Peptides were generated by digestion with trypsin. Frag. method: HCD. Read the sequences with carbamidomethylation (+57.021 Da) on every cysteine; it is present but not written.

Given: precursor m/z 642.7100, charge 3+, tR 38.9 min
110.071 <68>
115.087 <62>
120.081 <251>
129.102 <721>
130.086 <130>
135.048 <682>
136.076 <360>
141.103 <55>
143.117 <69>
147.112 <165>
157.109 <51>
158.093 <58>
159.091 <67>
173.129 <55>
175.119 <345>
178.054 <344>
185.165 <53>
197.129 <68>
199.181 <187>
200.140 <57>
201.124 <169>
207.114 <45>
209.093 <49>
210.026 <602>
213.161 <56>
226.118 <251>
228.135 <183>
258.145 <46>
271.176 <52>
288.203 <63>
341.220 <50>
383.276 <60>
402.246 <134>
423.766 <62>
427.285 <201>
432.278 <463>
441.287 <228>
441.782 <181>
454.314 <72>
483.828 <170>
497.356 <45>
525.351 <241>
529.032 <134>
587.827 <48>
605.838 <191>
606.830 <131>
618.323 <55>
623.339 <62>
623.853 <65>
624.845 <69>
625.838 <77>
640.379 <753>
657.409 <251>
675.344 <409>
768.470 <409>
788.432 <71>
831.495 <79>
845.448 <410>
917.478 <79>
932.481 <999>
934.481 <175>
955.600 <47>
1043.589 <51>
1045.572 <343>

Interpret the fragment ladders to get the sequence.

Since the precursor at m/z 642.7100 has charge 3+, its neutral mass is 1925.108 Da.

y series, read from the C-terminus, starting from water plus a proton (19.018):
y1 175.119: +156.101 = R
y2 288.203: +113.084 = L/I
y3 402.246: +114.043 = N
y5 618.323: +216.077 = perhaps D + T, or E + S (order unknown)
y6 675.344: +57.021 = G
y7 788.432: +113.088 = L/I
y8 845.448: +57.016 = G
y9 932.481: +87.033 = S
y10 1045.572: +113.091 = L/I
Subtracting the last y ion from MH+: 880.54 = a gap, not read here

b series from the N-terminal end, starting value H+ (1.007):
b? 383.276: +382.269 = a gap, not read here
b? 454.314: +71.038 = A
b? 525.351: +71.037 = A
b? 640.379: +115.028 = D
b? 768.470: +128.091 = K

Joining the ladders at b 768.470 and y 1045.572: 113.08 = L/I

These singly charged ions give only part of the sequence: [382.269]AADKLLSGLG[216.077]NLR. Each L may be isoleucine.

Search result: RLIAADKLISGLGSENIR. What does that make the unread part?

382.269 Da is RLI, whose residues add up to 382.269.
216.077 Da is SE, whose residues add up to 216.075.
Whole peptide: calculated 1925.106 Da, measured 1925.108.

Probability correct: 99%
Ion assignments: y1-H2O (157.109), y1-NH3 (158.093), internal IS-CO (173.129), y1 (175.119), internal NI-CO (200.140), internal IS (201.124), internal NI (228.135), internal ISG (258.145), y2-NH3 (271.176), y2 (288.203), b3 (383.276), y3 (402.246), b8-H2O²⁺ (432.278), b8²⁺ (441.287), b4 (454.314), a5 (497.356), b5 (525.351), y5 (618.323), b6 (640.379), y6 (675.344), b7 (768.470), y7 (788.432), y8 (845.448), y9 (932.481), y10 (1045.572)